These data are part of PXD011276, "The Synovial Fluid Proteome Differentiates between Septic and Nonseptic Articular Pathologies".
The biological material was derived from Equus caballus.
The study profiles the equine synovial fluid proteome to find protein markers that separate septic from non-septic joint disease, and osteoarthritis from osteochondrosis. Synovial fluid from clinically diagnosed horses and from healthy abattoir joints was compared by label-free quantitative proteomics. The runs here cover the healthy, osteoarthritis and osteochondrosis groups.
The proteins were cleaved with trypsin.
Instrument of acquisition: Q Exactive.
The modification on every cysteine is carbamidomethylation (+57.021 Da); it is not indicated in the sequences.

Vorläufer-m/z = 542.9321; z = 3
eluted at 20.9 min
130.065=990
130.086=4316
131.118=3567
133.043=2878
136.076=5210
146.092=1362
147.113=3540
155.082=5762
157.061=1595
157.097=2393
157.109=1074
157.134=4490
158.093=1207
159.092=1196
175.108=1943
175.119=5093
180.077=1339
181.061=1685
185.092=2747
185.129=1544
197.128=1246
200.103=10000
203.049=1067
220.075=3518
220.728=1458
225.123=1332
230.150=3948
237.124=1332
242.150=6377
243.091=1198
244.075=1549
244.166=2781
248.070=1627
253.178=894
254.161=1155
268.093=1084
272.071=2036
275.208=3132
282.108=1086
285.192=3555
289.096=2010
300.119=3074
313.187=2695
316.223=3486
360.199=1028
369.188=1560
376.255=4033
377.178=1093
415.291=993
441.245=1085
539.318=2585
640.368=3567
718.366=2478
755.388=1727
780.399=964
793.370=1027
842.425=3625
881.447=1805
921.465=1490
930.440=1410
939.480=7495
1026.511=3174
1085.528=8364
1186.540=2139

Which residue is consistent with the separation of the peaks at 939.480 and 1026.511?
The gap equals 87.031 and corresponds to serine (S), which has a residue mass of 87.032.

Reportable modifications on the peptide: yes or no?
Nope.

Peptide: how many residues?
It contains 15 residues.

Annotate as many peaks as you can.
200.10 (b3); 939.48 (y8); 242.15 (GAL internal); 136.08 (imm. Y); 130.09 (y1-NH3); 376.26 (y3); 842.43 (y7); 640.37 (y5); 285.19 (a4); 147.11 (y1); 1026.51 (y9); 275.21 (y2); 300.12 (PSD internal); 133.04 (imm. C(cam)); 313.19 (b4); 539.32 (y4); 1186.54 (y10); 755.39 (y6); 921.47 (y8-H2O); 282.11 (PSD-H2O internal); 441.25 (b5)

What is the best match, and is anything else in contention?
AGALQCSPSDTYTKK [high]

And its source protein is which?
Talin 1 (TLN1, A0A9L0T6A2), residues 1934 to 1948.

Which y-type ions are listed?
y1, y2, y3, y4, y5, y6, y7, y8, y9 and y10.

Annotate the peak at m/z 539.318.
m/z 539.318 is due to y4, that is, the last 4 residues (YTKK), charge 1+.

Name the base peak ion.
It is b3 at m/z 200.103: the first 3 residues (AGA), charge 1+.